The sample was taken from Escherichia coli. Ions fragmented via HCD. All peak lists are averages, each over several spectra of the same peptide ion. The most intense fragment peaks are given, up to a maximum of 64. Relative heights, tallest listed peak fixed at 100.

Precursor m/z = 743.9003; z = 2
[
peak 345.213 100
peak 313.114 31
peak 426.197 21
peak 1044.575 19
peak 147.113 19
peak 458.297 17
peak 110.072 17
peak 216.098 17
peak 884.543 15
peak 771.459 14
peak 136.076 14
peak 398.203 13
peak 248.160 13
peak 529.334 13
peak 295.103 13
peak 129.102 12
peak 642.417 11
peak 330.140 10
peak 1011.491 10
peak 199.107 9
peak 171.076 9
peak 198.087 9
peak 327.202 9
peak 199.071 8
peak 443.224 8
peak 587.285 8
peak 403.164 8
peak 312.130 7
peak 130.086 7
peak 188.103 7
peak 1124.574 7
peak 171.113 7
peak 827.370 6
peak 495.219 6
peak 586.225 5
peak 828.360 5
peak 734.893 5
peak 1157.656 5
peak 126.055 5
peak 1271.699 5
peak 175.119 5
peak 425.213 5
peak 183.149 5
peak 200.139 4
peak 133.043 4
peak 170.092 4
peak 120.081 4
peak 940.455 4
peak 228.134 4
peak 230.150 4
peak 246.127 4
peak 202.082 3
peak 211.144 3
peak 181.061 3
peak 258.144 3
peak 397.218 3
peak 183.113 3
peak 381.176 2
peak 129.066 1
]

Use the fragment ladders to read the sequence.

Since the precursor at m/z 743.9003 has charge 2+, its neutral mass is 1485.786 Da.

Reading from the C-terminal end, the y series starts at water plus a proton (19.018):
y1 147.113: +128.095 = K
y2 248.160: +101.047 = T
y3 345.213: +97.053 = P
y4 458.297: +113.084 = L/I
y5 529.334: +71.037 = A
y6 642.417: +113.083 = L/I
y7 771.459: +129.042 = E
y8 884.543: +113.084 = L/I
y? 1044.575: +160.032 = a gap that could be C + G
y? 1157.656: +113.081 = L/I
y? 1271.699: +114.043 = N
Final y -> MH+: 215.09 = a gap that could be N + T, or Q + S

b series read N-terminus first; origin at a proton (1.007):
b2 216.098: +215.091 = a gap that could be N + T, or Q + S
b3 330.140: +114.042 = N
b4 443.224: +113.084 = L/I

These singly charged ions give only part of the sequence: (215.091 Da)NL(160.032 Da)LELALPTK. Read L as L or I.

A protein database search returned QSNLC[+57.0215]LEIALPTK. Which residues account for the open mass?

215.091 = QS (calculated 215.091)
160.032 = C[+57.0215] (calculated 160.031)
Total: 1485.786 Da calculated, 1485.786 Da from the precursor.

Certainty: confident, 99%
Identified fragments:
129.102	y(1)-H2O
130.086	y(1)-NH3
133.043	imm. C(cam)
147.113	y(1)
171.113	internal PT-CO
183.149	internal LP-CO
188.103	a(2)
198.087	b(2)-H2O
199.071	b(2)-NH3
199.107	internal PT
200.139	internal NL-CO
202.082	internal SN
211.144	internal LP
216.098	b(2)
228.134	internal NL
230.150	y(2)-H2O
248.160	y(2)
312.130	b(3)-H2O
313.114	b(3)-NH3
327.202	y(3)-H2O
330.140	b(3)
345.213	y(3)
403.164	internal C[+57.0215]LE
425.213	b(4)-H2O
426.197	b(4)-NH3
443.224	b(4)
458.297	y(4)
529.334	y(5)
586.225	b(5)-NH3
642.417	y(6)
734.893	prec-H2O²⁺
771.459	y(7)
827.370	b(7)-H2O
828.360	b(7)-NH3
884.543	y(8)
940.455	b(8)-H2O
1011.491	b(9)-H2O
1044.575	y(9)
1124.574	b(10)-H2O
1157.656	y(10)
1271.699	y(11)